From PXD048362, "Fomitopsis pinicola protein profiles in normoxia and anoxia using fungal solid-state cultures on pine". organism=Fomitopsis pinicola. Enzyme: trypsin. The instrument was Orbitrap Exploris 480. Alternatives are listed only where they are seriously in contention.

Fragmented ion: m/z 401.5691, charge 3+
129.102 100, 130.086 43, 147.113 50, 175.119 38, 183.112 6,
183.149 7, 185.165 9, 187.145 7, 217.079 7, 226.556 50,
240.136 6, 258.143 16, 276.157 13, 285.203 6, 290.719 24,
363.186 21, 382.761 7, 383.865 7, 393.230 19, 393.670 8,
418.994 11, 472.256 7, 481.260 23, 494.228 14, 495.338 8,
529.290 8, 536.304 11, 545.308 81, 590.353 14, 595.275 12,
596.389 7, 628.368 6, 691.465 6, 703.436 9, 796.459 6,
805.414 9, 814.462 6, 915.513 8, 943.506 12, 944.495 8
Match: LKRPLTMSEK [0.99]
Elemental formula: C52H95N15O15S
Theoretical neutral mass: 1201.6853 Da
Matched intensity: 62%
Cleavages seen: 9 of 9
Neutral mass: 1201.685 Da
Stretches of unproven order: none
Annotation:
m/z 147.11: y1 +K
m/z 276.16: y2 +E
m/z 363.19: y3 +S
m/z 494.23: y4 +M
m/z 595.28: y5 +T
m/z 805.41: y7 +PL
m/z 481.26: y8++ +R
m/z 545.31: y9++ +K
m/z 495.34: b4
m/z 129.10: y1-H2O
m/z 130.09: y1-NH3
m/z 258.14: y2-H2O
m/z 943.51: y8-H2O
m/z 944.50: y8-NH3
m/z 472.26: y8-H2O++
m/z 536.30: y9-H2O++
m/z 691.47: b6-H2O
m/z 285.20: internal-KR